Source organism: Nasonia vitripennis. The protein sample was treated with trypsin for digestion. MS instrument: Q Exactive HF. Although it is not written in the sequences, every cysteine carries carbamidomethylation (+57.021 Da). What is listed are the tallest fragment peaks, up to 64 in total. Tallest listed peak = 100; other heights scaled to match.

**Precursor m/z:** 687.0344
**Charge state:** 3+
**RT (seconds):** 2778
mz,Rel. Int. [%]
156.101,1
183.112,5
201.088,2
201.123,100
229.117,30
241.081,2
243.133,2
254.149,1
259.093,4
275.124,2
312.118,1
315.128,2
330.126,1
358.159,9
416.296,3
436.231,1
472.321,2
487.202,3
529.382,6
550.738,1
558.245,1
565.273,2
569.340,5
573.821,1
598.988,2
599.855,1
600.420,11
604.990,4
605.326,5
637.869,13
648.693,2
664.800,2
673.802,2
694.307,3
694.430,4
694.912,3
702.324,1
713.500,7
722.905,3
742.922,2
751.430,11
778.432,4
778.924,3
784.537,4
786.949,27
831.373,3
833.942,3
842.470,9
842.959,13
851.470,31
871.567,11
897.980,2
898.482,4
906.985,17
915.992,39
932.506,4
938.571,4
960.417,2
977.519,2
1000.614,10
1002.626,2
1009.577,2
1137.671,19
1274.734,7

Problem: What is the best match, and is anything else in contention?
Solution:
1. DLEEANIHHESALAILRK, very strong

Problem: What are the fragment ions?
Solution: 201.088 = internal EA; 201.123 = a2; 229.117 = b2; 241.081 = internal EE-18; 243.133 = internal LE; 259.093 = internal EE; 275.124 = internal HH; 312.118 = internal EEA-18; 315.128 = internal EAN; 330.126 = internal EEA; 358.159 = b3; 416.296 = y3; 436.231 = internal ANIH; 487.202 = b4; 529.382 = y4; 558.245 = b5; 569.340 = y10^2; 600.420 = y5; 637.869 = y11^2; 648.693 = y17^3; 664.800 = b12-18^2; 673.802 = b12^2; 713.500 = y6; 742.922 = y13-17^2; 751.430 = y13^2; 778.432 = y14-17^2; 784.537 = y7; 786.949 = y14^2; 842.470 = y15-18^2; 842.959 = y15-17^2; 851.470 = y15^2; 871.567 = y8; 906.985 = y16-18^2; 915.992 = y16^2; 1000.614 = y9; 1137.671 = y10; 1274.734 = y11